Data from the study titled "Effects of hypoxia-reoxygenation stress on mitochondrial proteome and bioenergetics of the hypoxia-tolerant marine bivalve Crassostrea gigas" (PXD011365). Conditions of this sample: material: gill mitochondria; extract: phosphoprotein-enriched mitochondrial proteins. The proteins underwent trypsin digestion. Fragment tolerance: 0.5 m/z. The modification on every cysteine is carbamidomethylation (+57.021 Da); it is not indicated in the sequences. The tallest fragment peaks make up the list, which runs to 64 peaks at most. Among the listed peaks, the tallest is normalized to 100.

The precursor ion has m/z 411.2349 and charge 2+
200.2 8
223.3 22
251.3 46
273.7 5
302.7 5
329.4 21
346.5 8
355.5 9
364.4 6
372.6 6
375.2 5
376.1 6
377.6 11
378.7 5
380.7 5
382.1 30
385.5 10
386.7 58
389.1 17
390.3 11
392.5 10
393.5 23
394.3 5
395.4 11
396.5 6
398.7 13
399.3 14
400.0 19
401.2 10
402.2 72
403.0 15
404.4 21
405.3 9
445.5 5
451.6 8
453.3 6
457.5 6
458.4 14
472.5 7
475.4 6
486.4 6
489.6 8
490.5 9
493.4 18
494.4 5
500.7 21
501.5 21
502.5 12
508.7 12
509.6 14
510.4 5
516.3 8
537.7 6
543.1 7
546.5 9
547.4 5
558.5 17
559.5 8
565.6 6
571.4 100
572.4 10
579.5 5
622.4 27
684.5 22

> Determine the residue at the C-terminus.
R, arginine.

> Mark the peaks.
329.4 = y3, 458.4 = y4, 571.4 = y5, 684.5 = y6, 251.3 = b2, 364.4 = b3, 493.4 = b4, 346.5 = b3-H2O, 475.4 = b4-H2O, 223.3 = a2, 402.2 = parent-H2O^2, 494.4 = b4+i, 572.4 = y5+i

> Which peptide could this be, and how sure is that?
HLLEPGR
Confidence in the match: strong

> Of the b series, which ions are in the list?
b2, b3 and b4.

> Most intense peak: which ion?
m/z 571.4 is identified as y5, representing the last 5 residues (LEPGR), charge 1+.

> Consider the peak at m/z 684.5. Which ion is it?
m/z 684.5 represents y6, namely the last 6 residues (LLEPGR), charge 1+.

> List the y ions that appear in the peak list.
y3, y4, y5 and y6.